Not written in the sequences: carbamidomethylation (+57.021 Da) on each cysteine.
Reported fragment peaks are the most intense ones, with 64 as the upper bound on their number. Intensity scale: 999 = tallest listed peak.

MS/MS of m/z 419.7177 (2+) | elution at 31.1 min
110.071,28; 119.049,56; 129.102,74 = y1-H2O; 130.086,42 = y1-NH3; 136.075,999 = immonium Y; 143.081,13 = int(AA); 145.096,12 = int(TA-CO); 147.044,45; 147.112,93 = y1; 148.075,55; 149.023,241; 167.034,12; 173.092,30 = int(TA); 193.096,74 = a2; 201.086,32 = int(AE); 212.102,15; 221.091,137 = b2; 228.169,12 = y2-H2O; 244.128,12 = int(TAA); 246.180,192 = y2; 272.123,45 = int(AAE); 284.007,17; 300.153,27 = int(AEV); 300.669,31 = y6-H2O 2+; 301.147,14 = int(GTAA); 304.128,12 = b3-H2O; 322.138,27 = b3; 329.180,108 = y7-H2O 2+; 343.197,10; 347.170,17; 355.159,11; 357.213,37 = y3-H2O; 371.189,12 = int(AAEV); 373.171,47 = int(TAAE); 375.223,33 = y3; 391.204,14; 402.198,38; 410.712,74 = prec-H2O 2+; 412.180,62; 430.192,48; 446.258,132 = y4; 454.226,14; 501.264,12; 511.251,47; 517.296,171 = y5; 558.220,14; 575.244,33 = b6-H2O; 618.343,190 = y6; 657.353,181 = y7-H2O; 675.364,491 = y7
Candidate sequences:
#1 YGTAAEVK: 0.99
Theoretical neutral mass: 837.4232 Da
Error: -2.8 ppm
Backbone bonds with an ion: 7 of 7
Protein: Matrilin-4 (MATN4, O95460)
Protein positions: 443-450
Organism: Homo sapiens
Residues the ladder does not order: none

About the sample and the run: Organism of origin: Homo sapiens. Peptides were produced with trypsin as the protease. Peptides were fragmented with HCD.